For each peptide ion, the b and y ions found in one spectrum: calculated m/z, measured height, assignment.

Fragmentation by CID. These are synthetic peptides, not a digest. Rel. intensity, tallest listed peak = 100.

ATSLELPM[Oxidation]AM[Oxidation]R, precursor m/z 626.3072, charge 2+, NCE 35
260.124/2 "b3"
322.154/2 "y2"
373.208/3 "b4"
375.685/2 "y6^2"
393.191/2 "y3"
440.207/2 "y7^2"
496.749/5 "y8^2"
502.251/18 "b5"
540.227/27 "y4"
590.789/4 "y10^2"
615.335/37 "b6"
637.280/100 "y5"
712.388/2 "b7"
750.364/52 "y6"
859.423/3 "b8"
879.406/33 "y7"
930.460/2 "b9"
992.490/4 "y8"
1077.495/4 "b10"
1079.522/4 "y9"

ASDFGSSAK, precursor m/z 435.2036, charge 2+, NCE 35
147.113/1 "y1"
159.076/21 "b2"
218.150/1 "y2"
274.103/14 "b3"
305.182/5 "y3"
356.169/7 "y7^2"
392.214/9 "y4"
399.685/14 "y8^2"
421.172/17 "b4"
449.235/54 "y5"
478.193/5 "b5"
565.225/2 "b6"
596.304/44 "y6"
652.257/1 "b7"
711.331/100 "y7"
723.294/3 "b8"
798.363/12 "y8"

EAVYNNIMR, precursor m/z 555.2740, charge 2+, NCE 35
175.119/23 "y1"
306.159/31 "y2"
405.700/23 "y6^2"
419.243/15 "y3"
455.234/31 "y7^2"
490.753/8 "y8^2"
533.286/100 "y4"
647.329/46 "y5"
810.393/46 "y6"
909.461/8 "y7"

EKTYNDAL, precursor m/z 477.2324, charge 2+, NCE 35
203.139/17 "y2"
318.166/22 "y3"
411.685/100 "b7^2"
412.711/11 "y7^2"
432.209/28 "y4"
522.256/6 "b4"
595.272/6 "y5"
636.299/11 "b5"
696.320/50 "y6"
751.326/11 "b6"
822.363/61 "b7"
824.415/6 "y7"

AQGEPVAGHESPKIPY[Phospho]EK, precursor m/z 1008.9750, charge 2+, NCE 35
386.167/2 "b4"
519.185/5 "y3"
582.288/4 "b6"
616.238/100 "y4"
653.325/4 "b7"
654.305/1 "y10^2"
682.816/2 "y11^2"
710.347/2 "b8"
718.334/2 "y12^2"
729.322/9 "y5"
749.886/2 "b15^2"
816.395/37 "y14^2"
847.406/9 "b9"
857.417/4 "y6"
871.401/6 "b16^2"
880.916/3 "y15^2"
909.427/20 "y16^2"
935.922/27 "b17^2"
954.470/21 "y7"
973.456/3 "y17^2"
976.448/27 "b10"
1041.502/10 "y8"
1063.480/19 "b11"
1160.533/2 "b12"
1170.544/2 "y9"
1288.628/15 "b13"
1307.603/3 "y10"
1364.625/10 "y11"
1401.712/55 "b14"
1435.662/10 "y12"
1498.765/2 "b15"
1534.730/1 "y13"
1631.783/4 "y14"